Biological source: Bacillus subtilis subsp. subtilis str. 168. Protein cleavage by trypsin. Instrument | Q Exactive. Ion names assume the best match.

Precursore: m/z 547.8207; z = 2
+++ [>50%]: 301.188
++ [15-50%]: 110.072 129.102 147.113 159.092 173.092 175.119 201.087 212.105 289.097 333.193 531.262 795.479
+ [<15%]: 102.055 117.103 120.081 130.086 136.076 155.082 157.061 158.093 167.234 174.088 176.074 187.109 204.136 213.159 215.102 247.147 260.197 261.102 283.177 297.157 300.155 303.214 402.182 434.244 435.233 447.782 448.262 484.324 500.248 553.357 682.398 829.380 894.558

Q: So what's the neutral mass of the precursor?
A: The calculation (m/z − 1.00728) × 2 returns 1093.627 Da.

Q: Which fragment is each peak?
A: 175.119 = y1 | 303.214 = y2 | 553.357 = y4 | 682.398 = y5 | 795.479 = y6 | 894.558 = y7 | 447.782 = y7²⁺ | 201.087 = b2 | 300.155 = b3 | 158.093 = y1-NH3 | 333.193 = y5-NH3²⁺ | 173.092 = a2 | 102.055 = immonium E | 110.072 = immonium H

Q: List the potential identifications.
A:
1) AEVLEHIKR, 0.99